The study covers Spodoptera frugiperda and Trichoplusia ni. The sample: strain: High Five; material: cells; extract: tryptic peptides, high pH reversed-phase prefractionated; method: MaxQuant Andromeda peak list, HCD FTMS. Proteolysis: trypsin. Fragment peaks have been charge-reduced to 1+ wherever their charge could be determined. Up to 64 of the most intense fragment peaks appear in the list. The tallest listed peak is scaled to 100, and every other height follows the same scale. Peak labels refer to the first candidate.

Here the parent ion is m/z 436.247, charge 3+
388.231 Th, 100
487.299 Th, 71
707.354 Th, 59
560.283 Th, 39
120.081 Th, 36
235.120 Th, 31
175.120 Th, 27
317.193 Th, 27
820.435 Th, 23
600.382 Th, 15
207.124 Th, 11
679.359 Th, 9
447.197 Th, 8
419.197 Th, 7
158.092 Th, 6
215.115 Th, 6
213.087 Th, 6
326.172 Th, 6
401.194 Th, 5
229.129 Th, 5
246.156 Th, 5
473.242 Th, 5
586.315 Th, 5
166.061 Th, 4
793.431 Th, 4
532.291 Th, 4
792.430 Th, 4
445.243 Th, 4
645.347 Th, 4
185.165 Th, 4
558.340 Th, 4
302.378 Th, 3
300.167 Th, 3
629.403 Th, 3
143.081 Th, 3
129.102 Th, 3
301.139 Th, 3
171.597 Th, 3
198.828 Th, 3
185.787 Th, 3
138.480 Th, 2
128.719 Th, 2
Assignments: 120.081 (imm(F)); 143.081 (int(AA)); 158.092 (y1-17); 175.120 (y1); 207.124 (a2); 213.087 (int(PD)); 229.129 (y2-17); 235.120 (b2); 246.156 (y2); 300.167 (y3-17); 317.193 (y3); 326.172 (int(PDI)); 388.231 (y4); 447.197 (b4); 473.242 (int(PDIF)); 487.299 (y5); 532.291 (a5); 560.283 (b5); 600.382 (y6); 679.359 (a6); 707.354 (b6); 820.435 (b7)
Putative IDs:
  PHPDIFLVAAAR (confidence 99%)
Molecular formula: C61H95N17O15; Calculated monoisotopic mass: 1305.7194 Da; Intensity explained: 87%; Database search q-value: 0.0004; Order not fixed by the main ion series: P1-H2, P3-D4